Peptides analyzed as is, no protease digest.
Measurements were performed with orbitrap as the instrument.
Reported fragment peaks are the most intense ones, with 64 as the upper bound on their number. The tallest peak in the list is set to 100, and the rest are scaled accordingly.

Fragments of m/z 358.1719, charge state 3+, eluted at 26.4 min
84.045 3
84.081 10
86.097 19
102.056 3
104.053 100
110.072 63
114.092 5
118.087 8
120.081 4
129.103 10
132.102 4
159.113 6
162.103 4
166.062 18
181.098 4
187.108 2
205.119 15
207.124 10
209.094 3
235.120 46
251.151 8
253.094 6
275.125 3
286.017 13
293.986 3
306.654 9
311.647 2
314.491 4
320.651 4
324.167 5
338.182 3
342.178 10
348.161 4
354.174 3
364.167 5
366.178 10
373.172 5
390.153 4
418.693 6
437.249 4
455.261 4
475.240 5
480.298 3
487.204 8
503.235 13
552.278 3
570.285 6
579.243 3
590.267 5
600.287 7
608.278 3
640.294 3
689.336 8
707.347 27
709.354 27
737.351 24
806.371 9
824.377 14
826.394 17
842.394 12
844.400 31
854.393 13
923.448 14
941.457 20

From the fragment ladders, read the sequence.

Precursor m/z 358.1719, charge 3+, neutral mass 1071.494 Da.

y series (read from the C-terminus; start 19.018, water plus a proton):
y1 118.087: +99.069 = V
y2 205.119: +87.032 = S
y3 342.178: +137.059 = H
y4 455.261: +113.083 = L/I
y5 570.285: +115.024 = D
y6 707.347: +137.062 = H
y7 844.400: +137.053 = H
y8 941.457: +97.057 = P
Remaining mass between the last y ion and MH+: 131.04 = M

matched_peptide = MPHHDLHSV; calculated_mass = 1071.492 Da. The mass differences alone cannot distinguish L from I.

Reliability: confident, 99%
What each peak is: 86.097: L/I immonium | 104.053: M immonium | 110.072: H immonium | 118.087: y1 | 187.108: y2-H2O | 205.119: y2 | 207.124: PH-CO internal | 235.120: PH internal | 251.151: LH internal | 253.094: HD internal | 275.125: HH internal | 314.491: y8+++ | 324.167: y3-H2O | 338.182: LHS internal | 342.178: y3 | 354.174: y6++ | 366.178: HDL internal | 390.153: HHD internal | 437.249: y4-H2O | 455.261: y4 | 487.204: PHHD internal | 503.235: HHDL internal | 552.278: y5-H2O | 570.285: y5 | 600.287: PHHDL internal | 689.336: y6-H2O | 707.347: y6 | 737.351: PHHDLH internal | 826.394: y7-H2O | 844.400: y7 | 923.448: y8-H2O | 941.457: y8